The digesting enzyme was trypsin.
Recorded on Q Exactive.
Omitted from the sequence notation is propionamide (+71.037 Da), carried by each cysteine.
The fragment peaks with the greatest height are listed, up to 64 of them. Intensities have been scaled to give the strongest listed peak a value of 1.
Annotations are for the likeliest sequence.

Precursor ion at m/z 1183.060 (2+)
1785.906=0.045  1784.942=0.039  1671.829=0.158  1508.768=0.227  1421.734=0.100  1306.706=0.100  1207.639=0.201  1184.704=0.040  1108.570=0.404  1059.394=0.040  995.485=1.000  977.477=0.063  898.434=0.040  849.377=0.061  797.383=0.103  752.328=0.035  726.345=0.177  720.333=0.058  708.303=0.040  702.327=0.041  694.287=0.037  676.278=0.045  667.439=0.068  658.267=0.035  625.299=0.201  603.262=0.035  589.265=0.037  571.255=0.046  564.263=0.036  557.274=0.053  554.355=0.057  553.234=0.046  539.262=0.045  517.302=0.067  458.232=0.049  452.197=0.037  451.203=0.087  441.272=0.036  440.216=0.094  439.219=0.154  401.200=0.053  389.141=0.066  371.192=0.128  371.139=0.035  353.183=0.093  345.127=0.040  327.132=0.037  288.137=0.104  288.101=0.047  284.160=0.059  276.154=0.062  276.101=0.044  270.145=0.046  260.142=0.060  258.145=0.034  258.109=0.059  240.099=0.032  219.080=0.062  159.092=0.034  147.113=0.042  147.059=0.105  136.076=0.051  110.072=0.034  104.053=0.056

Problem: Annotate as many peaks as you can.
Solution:
y1: 147.113
y2: 276.154
y3: 439.219
y4: 625.299
y5: 726.345
y6: 797.383
y7: 898.434
y8: 995.485
y9: 1108.570
y10: 1207.639
y11: 1306.706
y12: 1421.734
y13: 1508.768
y14: 1671.829
b2: 219.080
b6: 694.287
y2-H2O: 258.145
y8-H2O: 977.477
b3-H2O: 288.101
b6-H2O: 676.278
CL-CO internal: 260.142
PTA internal: 270.145
TC internal: 276.101
CL internal: 288.137
PTAT internal: 371.192
CLY internal: 451.203
PTATW internal: 557.274
PTATWY internal: 720.333
immonium M: 104.053
immonium Y: 136.076
immonium W: 159.092

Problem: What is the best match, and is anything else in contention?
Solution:
1) MSSTCLYSDVVLPTATWYEK	secure

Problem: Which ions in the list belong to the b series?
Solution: b2 and b6.

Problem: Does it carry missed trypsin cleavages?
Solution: No missed sites.